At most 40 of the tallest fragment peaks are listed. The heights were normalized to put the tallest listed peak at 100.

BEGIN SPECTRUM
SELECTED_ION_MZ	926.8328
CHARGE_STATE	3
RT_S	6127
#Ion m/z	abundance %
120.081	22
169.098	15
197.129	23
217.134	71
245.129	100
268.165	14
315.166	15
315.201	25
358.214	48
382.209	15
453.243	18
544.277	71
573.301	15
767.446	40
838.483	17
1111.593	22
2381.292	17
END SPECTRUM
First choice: [Delta:H(2)C(2)]-AFLADPSAFVAAAPVAAATTAAPAAAAAPAK (prob. 0.40)
Peaks accounted for:
245.13 → b2
544.28 → b5
217.13 → a2
358.21 → b3
767.45 → y9
315.20 → y3
197.13 → int(PV)
120.08 → immonium F
838.48 → y10
169.10 → int(AP)
573.30 → int(PSAFVA)
315.17 → int(AAAT)
382.21 → int(PAAAA)
268.17 → int(APV)

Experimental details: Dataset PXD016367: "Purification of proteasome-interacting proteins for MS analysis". Biological source: Homo sapiens. Conditions of this sample: strain: HCT116; material: cells; genotype: PSMD6-EGFP-3xFLAG knock-in (homozygous); treatment: formaldehyde cross-linking 0.2%; extract: anti-FLAG pull-down, FLAG peptide elution. Peptides were produced with trypsin as the protease. Fragment spectra were generated by HCD and measured on Q Exactive.